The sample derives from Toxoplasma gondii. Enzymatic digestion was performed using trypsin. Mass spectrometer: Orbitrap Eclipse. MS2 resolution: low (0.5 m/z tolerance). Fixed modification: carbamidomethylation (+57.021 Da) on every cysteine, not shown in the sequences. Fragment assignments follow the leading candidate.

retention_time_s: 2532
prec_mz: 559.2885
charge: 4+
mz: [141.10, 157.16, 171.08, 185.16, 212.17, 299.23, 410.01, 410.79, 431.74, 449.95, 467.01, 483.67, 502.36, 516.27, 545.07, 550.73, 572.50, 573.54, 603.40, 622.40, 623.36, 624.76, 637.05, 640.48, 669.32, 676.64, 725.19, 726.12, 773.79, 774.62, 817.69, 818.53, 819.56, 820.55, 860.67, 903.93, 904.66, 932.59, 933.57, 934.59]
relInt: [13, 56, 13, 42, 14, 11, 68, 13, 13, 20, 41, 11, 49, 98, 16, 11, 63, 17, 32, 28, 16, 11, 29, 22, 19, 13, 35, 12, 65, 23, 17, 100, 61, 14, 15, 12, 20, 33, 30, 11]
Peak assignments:
572.50 → y10^2
676.64 → y12^2 +AH
725.19 → y13^2 +P
483.67 → y13^3
773.79 → y14^2 +P
516.27 → y14^3
545.07 → y15^3 +S
860.67 → y16^2 +S
903.93 → y17^2 +S
603.40 → y17^3
637.05 → y18^3 +T
669.32 → y19^3 +P
157.16 → y1-H2O
141.10 → b2-H2O
212.17 → b3-H2O
299.23 → a4
Putative peptide: ASAPTSSSPPAHPFDALRPATR, 99%
PTMs: none
Chemical formula: C97H152N30O31
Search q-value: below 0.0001
Measured neutral mass: 2233.125 Da
Stretches of unproven order: A1-A3, A11-H12, P13-R22